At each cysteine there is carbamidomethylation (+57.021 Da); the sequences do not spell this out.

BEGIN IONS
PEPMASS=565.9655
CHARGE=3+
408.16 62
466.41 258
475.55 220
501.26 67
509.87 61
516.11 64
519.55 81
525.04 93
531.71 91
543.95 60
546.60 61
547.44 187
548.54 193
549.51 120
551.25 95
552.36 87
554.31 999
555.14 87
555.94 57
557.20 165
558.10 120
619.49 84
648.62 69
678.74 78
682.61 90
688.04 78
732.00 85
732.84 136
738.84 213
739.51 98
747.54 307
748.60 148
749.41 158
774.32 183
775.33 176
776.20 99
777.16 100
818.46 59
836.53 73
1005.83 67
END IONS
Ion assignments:
509.87,y9++
836.53,b9
475.55,b10++ +L
525.04,b11++ +V
682.61,b13++ +EW
732.00,b14++ +V
688.04,y13-H2O++
818.46,b9-H2O
466.41,b10-H2O++
747.54,y6 or y14++
Sequence: MATGFAVGTLVEWVSK
Match confidence: strong
Molecular formula: C78H122N18O22S | Calculated monoisotopic mass: 1694.8702 Da | Intensity explained: 24% | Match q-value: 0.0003 | Observed mass: 1694.875 Da

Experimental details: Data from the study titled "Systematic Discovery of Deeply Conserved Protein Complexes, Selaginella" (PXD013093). This sample is of Selaginella moellendorffii origin. Conditions of this sample: run type: fraction series; material: green tissue; extract: native protein extract, size exclusion chromatography; fraction: SEC fraction 30. Proteins were subjected to digestion with trypsin. For these measurements the instrument was Orbitrap Fusion Lumos. MS2 resolution: low (0.5 m/z tolerance).